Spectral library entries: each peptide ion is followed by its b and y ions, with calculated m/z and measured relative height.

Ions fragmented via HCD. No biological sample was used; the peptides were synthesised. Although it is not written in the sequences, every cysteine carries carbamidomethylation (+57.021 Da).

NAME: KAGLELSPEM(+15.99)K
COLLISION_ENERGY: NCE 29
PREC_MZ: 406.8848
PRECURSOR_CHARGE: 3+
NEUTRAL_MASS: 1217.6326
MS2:
720.360	3 "y6"
699.404	6 "b7"
612.372	50 "b6"
607.276	27 "y5"
520.244	100 "y4"
499.287	78 "b5"
423.191	12 "y3"
370.245	25 "b4"
350.205	5 "b7(2+)"
304.141	9 "y5(2+)"
294.148	44 "y2"
260.625	54 "y4(2+)"
257.161	5 "b3"
250.147	1 "b5(2+)"
200.139	2 "b2"
147.113	13 "y1"

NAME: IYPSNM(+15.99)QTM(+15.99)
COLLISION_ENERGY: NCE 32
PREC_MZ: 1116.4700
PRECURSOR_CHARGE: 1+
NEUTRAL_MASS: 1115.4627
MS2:
1003.386	10 "y8"
840.323	100 "y7"
722.318	5 "b6"
656.238	11 "y5"
542.195	15 "y4"
395.159	14 "y3"
277.155	8 "b2"
267.101	17 "y2"
166.053	6 "y1"

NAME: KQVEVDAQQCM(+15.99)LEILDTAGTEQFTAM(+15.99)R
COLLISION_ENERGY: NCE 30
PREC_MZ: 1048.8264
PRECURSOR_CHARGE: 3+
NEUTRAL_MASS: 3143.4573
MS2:
1575.714	12 "b13"
1456.674	27 "y13"
1446.672	11 "b12"
1343.590	38 "y12"
1228.563	31 "y11"
1127.515	40 "y10"
1056.478	100 "y9"
1026.521	32 "b9"
999.456	26 "y8"
958.958	9 "b16(2+)"
788.361	47 "b13(2+)"
770.404	10 "b7"
769.366	29 "y6"
723.839	29 "b12(2+)"
699.367	13 "b6"
667.297	14 "b11(2+)"
641.308	32 "y5"
584.340	16 "b5"
494.239	27 "y4"
485.272	10 "b4"
393.191	9 "y3"
322.154	8 "y2"
175.119	12 "y1"

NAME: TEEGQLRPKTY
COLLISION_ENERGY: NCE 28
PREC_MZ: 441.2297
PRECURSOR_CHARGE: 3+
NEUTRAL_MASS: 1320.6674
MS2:
1091.584	1 "y9"
1039.553	1 "b9"
962.542	5 "y8"
905.520	2 "y7"
814.405	1 "b7"
777.462	10 "y6"
664.378	9 "y5"
610.817	41 "y10(2+)"
570.804	3 "b10(2+)"
546.296	100 "y9(2+)"
520.280	7 "b9(2+)"
508.277	10 "y4"
481.775	31 "y8(2+)"
453.264	3 "y7(2+)"
411.224	1 "y3"
389.235	3 "y6(2+)"
360.140	1 "b3"
332.692	1 "y5(2+)"
283.129	16 "y2"
231.098	31 "b2"
182.081	10 "y1"

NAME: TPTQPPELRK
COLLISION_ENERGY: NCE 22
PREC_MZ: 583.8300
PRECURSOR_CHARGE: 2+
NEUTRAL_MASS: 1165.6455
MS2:
968.552	9 "y8"
867.505	7 "y7"
751.362	6 "b7"
739.446	100 "y6"
642.393	7 "y5"
533.306	18 "y9(2+)"
525.267	2 "b5"
510.777	5 "b9(2+)"
484.780	34 "y8(2+)"
434.256	2 "y7(2+)"
428.214	61 "b4"
416.298	9 "y3"
370.227	7 "y6(2+)"
303.214	2 "y2"
300.155	3 "b3"
199.108	7 "b2"

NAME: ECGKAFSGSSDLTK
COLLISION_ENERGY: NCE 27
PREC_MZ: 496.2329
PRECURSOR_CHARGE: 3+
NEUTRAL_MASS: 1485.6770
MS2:
1012.495	10 "y10"
794.389	66 "y8"
707.357	100 "y7"
679.324	18 "y13(2+)"
650.336	65 "y6"
599.309	64 "y12(2+)"
563.304	48 "y5"
476.271	22 "y4"
471.232	14 "y9(2+)"
397.698	12 "y8(2+)"
361.245	12 "y3"
325.671	13 "y6(2+)"
248.160	25 "y2"
147.113	34 "y1"

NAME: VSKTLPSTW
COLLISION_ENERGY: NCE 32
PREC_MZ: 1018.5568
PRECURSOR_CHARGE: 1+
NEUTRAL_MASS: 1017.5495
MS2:
919.488	3 "y8"
832.456	9 "y7"
814.467	9 "b8"
713.419	4 "b7"
626.387	3 "b6"
603.314	21 "y5"
529.334	48 "b5"
490.230	100 "y4"
416.250	36 "b4"
393.177	6 "y3"
315.203	15 "b3"
306.145	30 "y2"
205.097	7 "y1"
187.108	2 "b2"